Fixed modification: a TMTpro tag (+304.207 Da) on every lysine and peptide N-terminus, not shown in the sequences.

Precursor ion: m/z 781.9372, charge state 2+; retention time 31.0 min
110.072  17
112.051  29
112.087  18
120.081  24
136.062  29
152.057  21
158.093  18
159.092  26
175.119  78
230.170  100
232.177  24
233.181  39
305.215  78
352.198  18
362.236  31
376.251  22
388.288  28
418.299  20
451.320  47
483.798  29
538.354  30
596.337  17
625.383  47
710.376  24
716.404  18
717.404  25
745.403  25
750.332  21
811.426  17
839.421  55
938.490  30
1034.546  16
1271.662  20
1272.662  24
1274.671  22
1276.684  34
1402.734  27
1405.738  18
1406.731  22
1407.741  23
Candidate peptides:
#1 GFSNEVSSK (0.99)
Formula: C56[13C]14H113N13[15N]4O22 | Calculated mass: 1561.8597 Da | Precursor mass error: +0.1 ppm | Share of listed intensity explained: 33% | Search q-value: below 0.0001 | From protein: Nuclear speckle splicing regulatory protein 1 (NSRP1, Q9H0G5) | Protein's organism: Homo sapiens | Precursor neutral mass: 1561.860 Da
Fragment ions: 451.320 -> y1, 538.354 -> y2, 625.383 -> y3, 362.236 -> b1, 596.337 -> b3, 710.376 -> b4, 839.421 -> b5, 938.490 -> b6, 811.426 -> a5, 120.081 -> imm F, 305.215 -> intact tag

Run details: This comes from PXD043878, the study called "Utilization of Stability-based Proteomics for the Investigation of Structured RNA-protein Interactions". organism=Homo sapiens. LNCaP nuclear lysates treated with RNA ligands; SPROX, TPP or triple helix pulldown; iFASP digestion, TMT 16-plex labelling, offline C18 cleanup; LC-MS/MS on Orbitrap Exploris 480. Protein cleavage by trypsin. The spectra come from Orbitrap Exploris 480, and fragmentation was by HCD.